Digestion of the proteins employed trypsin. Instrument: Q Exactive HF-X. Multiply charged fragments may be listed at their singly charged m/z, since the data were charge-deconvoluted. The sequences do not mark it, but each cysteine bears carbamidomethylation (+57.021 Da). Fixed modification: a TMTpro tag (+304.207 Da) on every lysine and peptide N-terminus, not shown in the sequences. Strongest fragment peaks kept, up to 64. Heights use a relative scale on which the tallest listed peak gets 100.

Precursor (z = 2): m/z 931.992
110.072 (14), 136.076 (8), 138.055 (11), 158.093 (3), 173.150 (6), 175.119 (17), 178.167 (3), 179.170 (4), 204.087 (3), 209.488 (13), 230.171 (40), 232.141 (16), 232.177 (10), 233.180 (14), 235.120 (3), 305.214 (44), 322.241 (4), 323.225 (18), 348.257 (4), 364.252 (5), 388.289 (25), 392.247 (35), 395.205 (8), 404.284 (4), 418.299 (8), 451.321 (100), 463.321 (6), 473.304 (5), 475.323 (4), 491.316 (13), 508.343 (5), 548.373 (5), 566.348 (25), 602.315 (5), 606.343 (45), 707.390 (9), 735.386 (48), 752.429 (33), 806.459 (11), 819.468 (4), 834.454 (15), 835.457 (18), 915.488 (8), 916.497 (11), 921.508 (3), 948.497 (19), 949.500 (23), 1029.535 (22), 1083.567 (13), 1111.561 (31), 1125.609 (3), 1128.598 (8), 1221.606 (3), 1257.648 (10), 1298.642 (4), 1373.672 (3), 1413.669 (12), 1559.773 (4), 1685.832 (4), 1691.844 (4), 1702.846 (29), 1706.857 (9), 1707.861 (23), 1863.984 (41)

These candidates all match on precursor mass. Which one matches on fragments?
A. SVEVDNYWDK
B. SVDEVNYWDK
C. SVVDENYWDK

Which one? B, SVDEVNYWDK.

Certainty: 0.99
Peak labels: 451.321: y1 | 566.348: y2 | 752.429: y3 | 915.488: y4 | 1029.535: y5 | 1128.598: y6 | 1257.648: y7 | 392.247: b1 | 491.316: b2 | 606.343: b3 | 735.386: b4 | 834.454: b5 | 948.497: b6 | 1111.561: b7 | 473.304: b2-H2O | 364.252: a1 | 463.321: a2 | 707.390: a4 | 806.459: a5 | 1083.567: a7 | 136.076: immonium Y | 305.214: intact tag | 949.500: b6 iso1